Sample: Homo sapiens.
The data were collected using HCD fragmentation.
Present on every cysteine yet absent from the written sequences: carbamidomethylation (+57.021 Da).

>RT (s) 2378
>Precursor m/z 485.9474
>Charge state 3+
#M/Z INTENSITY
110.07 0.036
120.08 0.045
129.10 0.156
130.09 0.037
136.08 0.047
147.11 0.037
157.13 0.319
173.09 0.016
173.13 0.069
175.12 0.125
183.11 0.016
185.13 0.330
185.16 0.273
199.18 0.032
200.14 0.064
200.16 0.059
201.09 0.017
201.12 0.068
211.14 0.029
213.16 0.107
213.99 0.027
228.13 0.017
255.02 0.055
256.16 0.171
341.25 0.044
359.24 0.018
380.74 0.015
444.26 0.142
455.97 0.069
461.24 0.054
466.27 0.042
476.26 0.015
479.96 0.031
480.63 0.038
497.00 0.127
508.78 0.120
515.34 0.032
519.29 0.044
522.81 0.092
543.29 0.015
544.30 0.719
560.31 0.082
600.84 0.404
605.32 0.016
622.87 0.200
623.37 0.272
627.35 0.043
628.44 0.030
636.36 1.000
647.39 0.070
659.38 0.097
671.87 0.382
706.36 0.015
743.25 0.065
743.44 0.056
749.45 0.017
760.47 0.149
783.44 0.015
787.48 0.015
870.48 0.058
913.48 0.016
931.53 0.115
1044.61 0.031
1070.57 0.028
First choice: LAAIAESGVERQVL 90%
Molecular formula: C63H110N18O21 | Calculated mass: 1454.8093 Da | Matched intensity: 57% | Bonds covered: 7 of 13 | From protein: Proteasome subunit beta type-6 (PSMB6, P28072) | Species: Homo sapiens | Observed mass: 1454.820 Da
Identified fragments: y6 (743.44) | y8^2 (444.26) | y9^2 (508.78) | y10^2 (544.30) | y11^2 (600.84) | y12^2 (636.36) | y13^2 (671.87) | b2 (185.13) | b3 (256.16) | y2-H2O (213.16) | y5-NH3 (627.35) | y7-NH3 (783.44) | y8-NH3 (870.48) | y10-NH3 (1070.57) | a2 (157.13) | internal-QV-CO (200.14) | internal-QV (228.13)